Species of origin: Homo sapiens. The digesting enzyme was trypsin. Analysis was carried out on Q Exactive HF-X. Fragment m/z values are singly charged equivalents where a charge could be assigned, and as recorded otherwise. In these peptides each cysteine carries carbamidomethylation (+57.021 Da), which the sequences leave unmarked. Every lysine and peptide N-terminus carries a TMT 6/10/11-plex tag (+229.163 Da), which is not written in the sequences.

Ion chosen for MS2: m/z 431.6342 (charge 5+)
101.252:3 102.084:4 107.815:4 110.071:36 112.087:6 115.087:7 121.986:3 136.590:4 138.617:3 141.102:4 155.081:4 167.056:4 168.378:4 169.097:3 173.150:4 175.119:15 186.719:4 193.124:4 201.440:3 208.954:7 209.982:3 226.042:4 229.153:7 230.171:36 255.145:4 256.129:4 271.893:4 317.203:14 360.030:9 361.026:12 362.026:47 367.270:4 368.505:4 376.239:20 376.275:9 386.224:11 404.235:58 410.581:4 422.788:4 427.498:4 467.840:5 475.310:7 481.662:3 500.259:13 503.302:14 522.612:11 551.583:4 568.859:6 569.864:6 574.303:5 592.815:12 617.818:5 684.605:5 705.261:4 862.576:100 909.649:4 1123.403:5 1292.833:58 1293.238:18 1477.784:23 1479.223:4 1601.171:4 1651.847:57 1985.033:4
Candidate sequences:
1. SSVSSHRPKDDGGGGPR (0.99)
Modified residues: only the fixed ones
Theoretical neutral mass: 2153.1343 Da
Error: +0.1 ppm
Backbone bonds with an ion: 8 of 16
Species: Homo sapiens
Stretches of unproven order: H6-R7, P8-D11
Fragment matches:
| m/z | ion |
|---|---|
| 110.07 | imm H |
| 112.09 | imm R-NH3 |
| 136.59 | y2 2+ |
| 175.12 | y1 |
| 230.17 | cleaved tag |
| 255.15 | y2-NH3 |
| 317.20 | b1 |
| 376.24 | a2 |
| 386.22 | b2-H2O |
| 404.24 | b2 |
| 475.31 | a3 |
| 500.26 | y6 |
| 503.30 | b3 |
| 592.82 | y10 2+ |
| 1477.78 | y12 |
| 1651.85 | y14 |